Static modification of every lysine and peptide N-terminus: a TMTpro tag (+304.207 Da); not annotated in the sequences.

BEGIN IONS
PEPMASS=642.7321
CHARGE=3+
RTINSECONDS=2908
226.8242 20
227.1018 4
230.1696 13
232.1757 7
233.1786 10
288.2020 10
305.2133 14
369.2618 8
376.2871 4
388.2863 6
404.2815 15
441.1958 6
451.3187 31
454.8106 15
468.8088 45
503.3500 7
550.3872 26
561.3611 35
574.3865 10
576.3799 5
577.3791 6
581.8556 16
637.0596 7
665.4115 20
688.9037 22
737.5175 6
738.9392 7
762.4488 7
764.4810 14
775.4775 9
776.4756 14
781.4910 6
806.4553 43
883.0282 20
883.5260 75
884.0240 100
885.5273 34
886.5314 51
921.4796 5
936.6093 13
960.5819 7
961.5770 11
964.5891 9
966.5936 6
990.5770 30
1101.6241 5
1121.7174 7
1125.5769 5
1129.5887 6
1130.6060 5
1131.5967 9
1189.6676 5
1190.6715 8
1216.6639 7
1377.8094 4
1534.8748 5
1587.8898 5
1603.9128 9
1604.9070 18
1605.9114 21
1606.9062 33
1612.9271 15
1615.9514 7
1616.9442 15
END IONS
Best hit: KAQPEVDVK (confidence 99%)
Formula: C68[13C]21H151N15[15N]6O24; Monoisotopic mass: 1925.1767 Da; Share of listed intensity explained: 27%; Taxon: Bdellovibrio bacteriovorus; Residues whose order the peaks leave open: A2-Q3, P4-E5
Ion assignments:
mz,ion
451.3187,y1 +K
550.3872,y2 +V
665.4115,y3 +D
764.4810,y4 +V
990.5770,y6 +PE
1189.6676,y8 +AQ
737.5175,b1 +K
369.2618,b1²⁺
936.6093,b3 +AQ
468.8088,b3²⁺
581.8556,b5²⁺ +PE
688.9037,b7²⁺ +VD
637.0596,precursor-NH3³⁺
441.1958,PEVD internal
305.2133,tag ion
1190.6715,y8 isotope

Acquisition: The sample analysed here came from Bdellovibrio bacteriovorus HD100. Sample details: strain: HD100 and K-12 MG1655; material: cell pellet; genotype: wild type; medium: Ca/HEPES buffer. Digestion: trypsin. MS used: Orbitrap Fusion Lumos.